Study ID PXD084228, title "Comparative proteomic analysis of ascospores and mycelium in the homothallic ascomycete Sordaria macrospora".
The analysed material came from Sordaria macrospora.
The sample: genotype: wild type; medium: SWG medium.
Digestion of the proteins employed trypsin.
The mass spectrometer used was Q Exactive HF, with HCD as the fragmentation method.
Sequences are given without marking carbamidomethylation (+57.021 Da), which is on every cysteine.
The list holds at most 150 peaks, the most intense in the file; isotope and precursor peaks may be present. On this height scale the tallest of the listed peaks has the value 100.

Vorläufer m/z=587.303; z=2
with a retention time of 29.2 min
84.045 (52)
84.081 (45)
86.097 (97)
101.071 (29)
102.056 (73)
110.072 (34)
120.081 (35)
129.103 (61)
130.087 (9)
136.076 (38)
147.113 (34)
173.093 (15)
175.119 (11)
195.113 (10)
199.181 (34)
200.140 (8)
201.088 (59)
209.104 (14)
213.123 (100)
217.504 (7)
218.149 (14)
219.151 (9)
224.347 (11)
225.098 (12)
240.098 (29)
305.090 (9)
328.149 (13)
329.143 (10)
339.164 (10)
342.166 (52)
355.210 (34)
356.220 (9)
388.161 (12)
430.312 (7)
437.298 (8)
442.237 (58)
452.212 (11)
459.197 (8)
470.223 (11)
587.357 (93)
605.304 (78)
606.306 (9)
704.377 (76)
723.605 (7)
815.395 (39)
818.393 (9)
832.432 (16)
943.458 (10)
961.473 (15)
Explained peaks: Imm-E-H2O = 84.045, Imm-K-NH3 = 84.081, Imm-L/I = 86.097, Imm-Q = 101.071, Imm-E = 102.056, Imm-H = 110.072, y1-H2O = 129.103, y1-NH3 = 130.087, Imm-Y = 136.076, y1 = 147.113, internal AE-CO = 173.093, b2-H2O = 195.113, y2-H2O = 200.140, internal AE = 201.088, internal HA = 209.104, b2 = 213.123, y2 = 218.149, internal SH = 225.098, internal AEQ = 329.143, b3 = 342.166, y3 = 355.210, internal YSH = 388.161, y4 = 442.237, b4-H2O = 452.212, internal YSHA = 459.197, b4 = 470.223, y5 = 605.304, y5+i = 606.306, y6 = 704.377, y7 = 832.432, y8-H2O = 943.458, y8 = 961.473
Candidates:
1) [+27.9949]-IAEQVYSHAK 85%
2) another sequence or form 15%
PTMs: formylation on the N-terminus
Molecular formula: C52H80N14O17
Calculated mass: 1172.5826 Da
Bond coverage: 8 of 9
Neutral mass: 1172.591 Da
Residues whose order the peaks leave open: I1-A2